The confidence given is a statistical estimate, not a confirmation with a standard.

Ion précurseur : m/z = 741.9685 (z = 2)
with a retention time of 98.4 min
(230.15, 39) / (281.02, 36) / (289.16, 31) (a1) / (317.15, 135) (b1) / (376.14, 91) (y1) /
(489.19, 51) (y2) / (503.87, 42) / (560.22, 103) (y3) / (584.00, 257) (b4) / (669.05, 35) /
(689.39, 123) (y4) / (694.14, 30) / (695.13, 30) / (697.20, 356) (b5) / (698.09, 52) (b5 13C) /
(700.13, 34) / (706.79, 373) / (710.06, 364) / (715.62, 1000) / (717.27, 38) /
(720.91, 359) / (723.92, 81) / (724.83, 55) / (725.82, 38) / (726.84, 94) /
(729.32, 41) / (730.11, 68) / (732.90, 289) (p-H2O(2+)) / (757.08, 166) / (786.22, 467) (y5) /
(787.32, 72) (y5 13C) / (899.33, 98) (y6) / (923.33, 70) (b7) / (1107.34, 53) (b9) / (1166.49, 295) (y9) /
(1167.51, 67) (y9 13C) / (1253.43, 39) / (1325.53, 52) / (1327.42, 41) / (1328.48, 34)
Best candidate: (tmt)-SPGLLPEALK(tmt)
Chance of being right: 0.99
Molecular formula: C63[13C]8H121N13[15N]2O18
Theoretical neutral mass: 1481.9223 Da
Mass error: +0.1 ppm
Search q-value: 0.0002
Protein match: FK506-binding protein-like (Fkbpl, O35450)
Residues: 38-47
Precursor neutral mass: 1481.922 Da

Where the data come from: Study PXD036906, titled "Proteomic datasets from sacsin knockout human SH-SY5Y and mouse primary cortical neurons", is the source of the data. The sample derives from Mus musculus. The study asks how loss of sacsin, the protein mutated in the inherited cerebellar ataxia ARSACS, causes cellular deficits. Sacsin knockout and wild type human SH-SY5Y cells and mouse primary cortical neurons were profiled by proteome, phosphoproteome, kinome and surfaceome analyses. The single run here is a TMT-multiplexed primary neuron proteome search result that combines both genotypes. The digest was prepared with trypsin. Ions fragmented via CID. Fragment masses are of low resolution, good to about 0.5 m/z.